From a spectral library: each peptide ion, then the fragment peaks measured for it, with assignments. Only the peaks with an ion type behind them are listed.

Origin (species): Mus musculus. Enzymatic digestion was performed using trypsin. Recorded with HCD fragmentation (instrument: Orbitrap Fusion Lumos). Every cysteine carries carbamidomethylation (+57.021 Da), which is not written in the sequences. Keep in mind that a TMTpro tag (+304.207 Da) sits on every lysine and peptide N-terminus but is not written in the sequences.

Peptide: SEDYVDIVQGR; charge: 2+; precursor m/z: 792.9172
[
(101.071, 51) (imm(Q))
(136.076, 150) (imm(Y))
(158.093, 55) (y1-NH3)
(175.119, 339) (y1)
(232.141, 66) (y2)
(305.215, 190) (whole tag)
(343.171, 66) (y3-NH3)
(378.166, 63) (int(DYV))
(392.246, 144) (b1)
(442.242, 77) (y4-NH3)
(459.268, 86) (y4)
(521.289, 95) (b2)
(572.352, 999) (y5)
(636.316, 417) (b3)
(799.383, 224) (b4)
(949.514, 382) (y8)
(1013.477, 470) (b6)
(1014.477, 509) (b6 13C)
(1064.542, 85) (y9)
]
How sure: very high

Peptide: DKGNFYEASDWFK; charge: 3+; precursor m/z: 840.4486
[
(120.081, 181) (imm(F))
(136.075, 213) (imm(Y))
(159.091, 104) (imm(W))
(305.214, 429) (whole tag)
(420.242, 278) (b1)
(451.320, 999) (y1)
(512.309, 247) (b4 2+)
(585.839, 222) (b5 2+)
(598.390, 479) (y2)
(667.372, 187) (b6 2+)
(731.893, 348) (b7 2+)
(732.395, 356) (b7 2+ 13C)
(767.416, 158) (b8 2+)
(784.468, 476) (y3)
(859.941, 127) (b10-NH3 2+)
(868.442, 412) (b10 2+)
(868.946, 480) (b10 2+ 13C)
(899.496, 158) (y4)
(986.523, 202) (y5)
(1057.568, 156) (y6)
]
How sure: very high

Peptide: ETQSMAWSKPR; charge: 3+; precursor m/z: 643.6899
[
(104.053, 317) (imm(M))
(159.092, 682) (imm(W))
(175.119, 331) (y1)
(255.146, 484) (y2-NH3)
(272.172, 999) (y2)
(305.215, 668) (whole tag)
(406.261, 184) (a1)
(434.258, 880) (b1)
(535.305, 396) (b2)
(637.687, 213) (precursor-H2O 3+)
(663.364, 530) (b3)
(732.384, 330) (b4-H2O)
(748.406, 668) (y10 2+)
(750.396, 892) (b4)
(774.481, 286) (y4-NH3)
(791.505, 661) (y4)
(829.449, 251) (b9 2+)
(863.435, 180) (b5-H2O)
(881.436, 437) (b5)
(952.472, 760) (b6)
(977.587, 783) (y5)
(1048.626, 715) (y6)
(1179.665, 395) (y7)
(1266.698, 581) (y8)
(1394.755, 232) (y9)
(1395.759, 267) (y9 13C)
(1495.806, 324) (y10)
(1496.804, 420) (y10 13C)
]
How sure: very high